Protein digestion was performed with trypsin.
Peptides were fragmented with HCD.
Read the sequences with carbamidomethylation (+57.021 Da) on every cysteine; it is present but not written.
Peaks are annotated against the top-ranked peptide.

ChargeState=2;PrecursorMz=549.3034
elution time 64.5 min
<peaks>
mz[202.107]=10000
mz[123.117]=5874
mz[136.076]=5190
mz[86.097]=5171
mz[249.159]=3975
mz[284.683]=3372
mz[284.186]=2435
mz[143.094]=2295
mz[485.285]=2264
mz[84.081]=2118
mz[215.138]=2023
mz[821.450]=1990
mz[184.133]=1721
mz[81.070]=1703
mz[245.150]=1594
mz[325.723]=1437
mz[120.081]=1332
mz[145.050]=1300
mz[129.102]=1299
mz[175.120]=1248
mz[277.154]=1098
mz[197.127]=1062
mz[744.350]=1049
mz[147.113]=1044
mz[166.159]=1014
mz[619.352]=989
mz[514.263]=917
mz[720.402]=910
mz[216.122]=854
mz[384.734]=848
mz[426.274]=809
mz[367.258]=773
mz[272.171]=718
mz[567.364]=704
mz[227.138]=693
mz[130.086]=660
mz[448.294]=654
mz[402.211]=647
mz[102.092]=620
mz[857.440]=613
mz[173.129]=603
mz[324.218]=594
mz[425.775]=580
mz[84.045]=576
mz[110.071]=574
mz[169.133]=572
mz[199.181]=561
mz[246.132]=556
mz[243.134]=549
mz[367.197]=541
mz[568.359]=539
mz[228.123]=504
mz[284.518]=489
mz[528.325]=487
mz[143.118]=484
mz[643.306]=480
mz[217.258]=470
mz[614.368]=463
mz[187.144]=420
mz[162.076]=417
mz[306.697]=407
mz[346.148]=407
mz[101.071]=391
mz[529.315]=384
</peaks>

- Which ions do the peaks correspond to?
  175.120 y1
272.171 y2
619.352 y5
720.402 y6
821.450 y7
277.154 b2
402.211 y3-NH3
249.159 a2
86.097 Imm-L/I
120.081 Imm-F
136.076 Imm-Y

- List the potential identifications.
  #1 YLTTSLFPR, confident
Likely also present: ELLTEFGYK [z=2] - y1 147.113, b2 243.134, y3 367.197, y4 514.263, y5 643.306, y6 744.350, y7 857.440